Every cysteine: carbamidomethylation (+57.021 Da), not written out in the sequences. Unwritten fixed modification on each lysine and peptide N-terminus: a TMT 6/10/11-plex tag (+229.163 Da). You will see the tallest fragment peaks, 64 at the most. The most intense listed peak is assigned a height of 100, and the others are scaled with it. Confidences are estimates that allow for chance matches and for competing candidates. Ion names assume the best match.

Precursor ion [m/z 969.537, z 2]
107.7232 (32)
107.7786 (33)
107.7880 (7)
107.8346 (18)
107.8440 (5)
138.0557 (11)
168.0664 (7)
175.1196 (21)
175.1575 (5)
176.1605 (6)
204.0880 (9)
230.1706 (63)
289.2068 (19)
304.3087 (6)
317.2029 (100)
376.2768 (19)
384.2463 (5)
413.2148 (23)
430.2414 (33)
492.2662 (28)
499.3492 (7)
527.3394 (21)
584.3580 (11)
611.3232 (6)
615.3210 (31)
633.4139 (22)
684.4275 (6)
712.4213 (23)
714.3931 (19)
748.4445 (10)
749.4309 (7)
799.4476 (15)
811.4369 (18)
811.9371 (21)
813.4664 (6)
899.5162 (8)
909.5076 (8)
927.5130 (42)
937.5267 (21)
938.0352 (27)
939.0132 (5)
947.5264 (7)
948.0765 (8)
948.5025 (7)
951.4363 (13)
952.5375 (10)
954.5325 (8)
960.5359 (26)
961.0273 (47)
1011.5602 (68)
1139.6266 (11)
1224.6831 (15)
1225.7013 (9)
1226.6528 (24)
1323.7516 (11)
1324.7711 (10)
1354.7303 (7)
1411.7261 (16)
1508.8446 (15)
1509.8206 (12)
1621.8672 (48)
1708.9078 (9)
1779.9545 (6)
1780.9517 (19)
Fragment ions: y1 175.1196, y4 430.2414, y6 615.3210, y7 714.3931, y8 813.4664, y10 1011.5602, y11 1139.6266, y12 1226.6528, y13 1354.7303, y14 1411.7261, y16 1621.8672, y16²⁺ 811.4369, b1 317.2029, b3 527.3394, b4 584.3580, b5 712.4213, b6 799.4476, b7 927.5130, b10 1224.6831, b11 1323.7516, b13 1508.8446, y4-NH3 413.2148, b7-H2O 909.5076, a1 289.2068, a3 499.3492, a5 684.4275, a7 899.5162, p-H2O²⁺ 960.5359, p-NH3²⁺ 961.0273, cleaved tag 230.1706, y16²⁺ M+1 811.9371
Rank 1: SPLGQSQPTVVGQPSAR
Assignment confidence: high, 99%
Also possible: none found
Formula: C80[13C]4H141N24[15N]O27
Intensity explained: 66%
Protein match: Receptor-type tyrosine-protein phosphatase-like N (Ptprn, Q63259)
Taxon: Rattus norvegicus
Precursor neutral mass: 1937.059 Da

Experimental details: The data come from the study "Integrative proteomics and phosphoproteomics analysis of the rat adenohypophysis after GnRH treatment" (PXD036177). Sample: Rattus norvegicus. Experimental condition: material: adenohypophysis; multiplexed conditions: negative control and GnRH (gonadorelin) treated. The enzyme used for digestion was trypsin. Mass spectrometer: Q Exactive HF. Fragmentation method: HCD.